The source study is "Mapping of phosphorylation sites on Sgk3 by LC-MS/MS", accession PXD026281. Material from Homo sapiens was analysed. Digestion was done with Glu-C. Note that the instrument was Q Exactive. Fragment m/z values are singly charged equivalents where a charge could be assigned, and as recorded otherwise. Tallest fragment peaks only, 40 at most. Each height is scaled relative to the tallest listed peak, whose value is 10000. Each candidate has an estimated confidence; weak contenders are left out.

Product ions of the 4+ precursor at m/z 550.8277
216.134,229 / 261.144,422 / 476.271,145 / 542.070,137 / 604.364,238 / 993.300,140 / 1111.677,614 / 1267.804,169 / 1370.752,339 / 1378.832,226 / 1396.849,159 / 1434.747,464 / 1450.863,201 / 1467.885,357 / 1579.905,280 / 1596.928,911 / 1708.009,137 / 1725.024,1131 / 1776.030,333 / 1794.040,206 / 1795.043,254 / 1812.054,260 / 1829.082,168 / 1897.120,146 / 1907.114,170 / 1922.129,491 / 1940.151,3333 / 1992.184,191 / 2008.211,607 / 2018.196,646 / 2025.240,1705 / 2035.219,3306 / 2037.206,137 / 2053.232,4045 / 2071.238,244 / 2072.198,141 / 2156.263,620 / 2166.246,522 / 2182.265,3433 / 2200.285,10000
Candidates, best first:
1) KATRKRVRDALTAEKSKIE (99%)
Mods: none
Molecular formula: C93H170N32O29
Matched intensity: 77%
Bond coverage: 9 of 18
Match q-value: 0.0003
Protein match: Calcyclin-binding protein (CACYBP, Q9HB71)
Position in protein: 19-37
Precursor neutral mass: 2199.282 Da
Peak identities:
* 261.14 = y_2
* 476.27 = y_4
* 604.36 = y_5
* 2072.20 = y_18
* 1111.68 = b_9
* 1396.85 = b_12
* 1467.89 = b_13
* 1596.93 = b_14
* 1725.02 = b_15
* 1812.05 = b_16
* 1940.15 = b_17
* 2053.23 = b_18
* 1378.83 = b_12-H2O
* 1450.86 = b_13-NH3
* 1579.91 = b_14-NH3
* 1708.01 = b_15-NH3
* 1794.04 = b_16-H2O
* 1795.04 = b_16-NH3
* 1922.13 = b_17-H2O
* 2035.22 = b_18-H2O
* 2025.24 = a_18
* 2200.29 = precursor
* 216.13 = internal KS